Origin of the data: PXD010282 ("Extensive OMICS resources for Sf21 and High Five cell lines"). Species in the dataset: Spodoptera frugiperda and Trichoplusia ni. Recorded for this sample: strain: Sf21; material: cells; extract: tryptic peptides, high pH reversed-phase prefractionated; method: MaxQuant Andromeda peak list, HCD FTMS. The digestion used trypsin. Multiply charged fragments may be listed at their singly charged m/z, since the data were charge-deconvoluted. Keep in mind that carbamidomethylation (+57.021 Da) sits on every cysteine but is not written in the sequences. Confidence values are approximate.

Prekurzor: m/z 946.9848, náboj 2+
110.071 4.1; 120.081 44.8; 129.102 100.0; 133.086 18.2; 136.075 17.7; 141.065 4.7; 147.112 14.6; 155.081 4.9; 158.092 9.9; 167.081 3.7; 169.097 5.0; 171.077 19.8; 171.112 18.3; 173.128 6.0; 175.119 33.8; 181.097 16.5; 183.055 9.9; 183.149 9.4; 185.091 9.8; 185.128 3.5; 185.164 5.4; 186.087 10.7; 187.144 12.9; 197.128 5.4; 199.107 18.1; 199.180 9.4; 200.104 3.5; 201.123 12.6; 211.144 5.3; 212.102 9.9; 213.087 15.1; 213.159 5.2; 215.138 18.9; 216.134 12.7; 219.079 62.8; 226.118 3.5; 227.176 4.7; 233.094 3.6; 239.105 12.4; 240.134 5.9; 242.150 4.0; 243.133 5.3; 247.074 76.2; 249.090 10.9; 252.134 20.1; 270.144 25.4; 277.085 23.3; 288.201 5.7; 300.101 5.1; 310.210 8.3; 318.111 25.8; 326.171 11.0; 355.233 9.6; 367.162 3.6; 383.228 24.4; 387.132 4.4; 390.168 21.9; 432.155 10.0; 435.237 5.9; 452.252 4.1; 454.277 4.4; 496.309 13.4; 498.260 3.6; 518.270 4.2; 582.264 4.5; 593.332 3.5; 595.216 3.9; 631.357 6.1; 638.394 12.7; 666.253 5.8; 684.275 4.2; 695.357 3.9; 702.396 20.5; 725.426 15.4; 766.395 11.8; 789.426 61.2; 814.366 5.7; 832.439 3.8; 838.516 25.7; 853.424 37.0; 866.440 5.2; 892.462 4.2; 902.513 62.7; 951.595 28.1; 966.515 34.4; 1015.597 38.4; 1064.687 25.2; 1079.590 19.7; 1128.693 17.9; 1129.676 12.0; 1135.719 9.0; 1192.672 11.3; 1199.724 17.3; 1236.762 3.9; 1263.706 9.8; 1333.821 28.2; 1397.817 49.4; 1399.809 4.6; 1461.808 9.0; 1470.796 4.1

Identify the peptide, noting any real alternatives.
- DMANPTALLLSAIM[Oxidation]M[Oxidation]LR 99%

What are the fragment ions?
y1 175.12, y2 288.20, y3 435.24, y4 582.26, y5 695.36, y6 766.40, y7 853.42, y8 966.52, y9 1079.59, y10 1192.67, y11 1263.71, y13 1461.81, b2 247.07, b3 318.11, b4 432.16, b8 814.37, y1-NH3 158.09, y4-CH4SO 518.27, y5-CH4SO 631.36, y6-CH4SO 702.40, y7-CH4SO 789.43, y8-CH4SO 902.51, y9-CH4SO 1015.60, y13-CH4SO 1397.82, b3-H2O 300.10, b7-NH3 684.28, a2 219.08, internal PTA-H2O 252.13, internal PTA 270.14, internal PTAL 383.23, internal PTALL 496.31

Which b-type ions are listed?
b2, b3, b4 and b8.